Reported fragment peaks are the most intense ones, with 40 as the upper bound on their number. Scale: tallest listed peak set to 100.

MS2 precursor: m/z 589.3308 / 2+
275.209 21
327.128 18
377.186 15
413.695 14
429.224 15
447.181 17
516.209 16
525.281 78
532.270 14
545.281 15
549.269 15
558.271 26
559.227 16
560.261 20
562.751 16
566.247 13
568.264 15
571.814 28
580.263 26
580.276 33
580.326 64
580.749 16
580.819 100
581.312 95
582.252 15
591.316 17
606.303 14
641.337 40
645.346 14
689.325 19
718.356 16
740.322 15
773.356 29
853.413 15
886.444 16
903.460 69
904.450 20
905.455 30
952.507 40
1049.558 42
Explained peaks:
275.209 y2
952.507 y8
1049.558 y9
525.281 y9++
689.325 b6
903.460 b8
773.356 b7-NH3
886.444 b8-NH3
580.326 precursor-H2O++
580.819 precursor-NH3++
First choice: KPSDFNTLKK
Est. probability: 90%
Mods: none; Calculated monoisotopic mass: 1176.6503 Da; Precursor mass error: -2.7 ppm; Explained intensity: 43%; Bond coverage: 4 of 9; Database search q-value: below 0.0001; Observed mass: 1176.647 Da

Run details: Sample: Flavobacterium sp. F52. Experimental condition: strain: DSM2064 (UW101); material: whole cells; medium: minimal A medium with glucose. Protease used: trypsin. Acquisition was done on Orbitrap Fusion.